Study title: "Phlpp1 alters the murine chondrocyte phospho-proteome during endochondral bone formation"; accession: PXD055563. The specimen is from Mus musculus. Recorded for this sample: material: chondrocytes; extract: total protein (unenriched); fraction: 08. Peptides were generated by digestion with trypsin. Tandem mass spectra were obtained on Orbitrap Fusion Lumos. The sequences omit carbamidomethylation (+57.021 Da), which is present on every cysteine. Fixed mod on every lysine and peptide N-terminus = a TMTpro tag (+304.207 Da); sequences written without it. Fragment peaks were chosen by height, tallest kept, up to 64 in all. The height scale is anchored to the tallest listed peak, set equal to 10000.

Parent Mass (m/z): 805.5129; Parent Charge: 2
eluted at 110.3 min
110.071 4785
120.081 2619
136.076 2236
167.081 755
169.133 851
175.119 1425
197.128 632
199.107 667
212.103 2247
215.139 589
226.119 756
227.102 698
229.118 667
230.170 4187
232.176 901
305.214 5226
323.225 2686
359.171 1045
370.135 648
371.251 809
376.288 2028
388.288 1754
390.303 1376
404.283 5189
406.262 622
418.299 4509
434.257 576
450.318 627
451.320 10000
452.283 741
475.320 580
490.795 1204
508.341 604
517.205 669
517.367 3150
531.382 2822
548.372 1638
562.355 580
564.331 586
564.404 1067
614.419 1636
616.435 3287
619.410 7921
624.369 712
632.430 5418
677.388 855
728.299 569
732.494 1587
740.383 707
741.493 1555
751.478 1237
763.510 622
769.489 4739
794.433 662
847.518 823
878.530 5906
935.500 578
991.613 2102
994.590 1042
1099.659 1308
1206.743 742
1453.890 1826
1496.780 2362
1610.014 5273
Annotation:
120.081 → immonium F
305.214 → intact tag
376.288 → a1
404.283 → b1
451.320 → y1
517.367 → b2
616.435 → b3
619.410 → y3
732.494 → y4
763.510 → b4
847.518 → y5
878.530 → b5
991.613 → b6
994.590 → y6
1206.743 → y8
1610.014 → p
Sequences that fit:
1. VLVFDIPAK: near certain
Mods: only the fixed ones
Theoretical neutral mass: 1609.0100 Da
Bonds covered: 7 of 8
Protein match: WD repeat-containing protein 54 (Wdr54, Q9R0D8)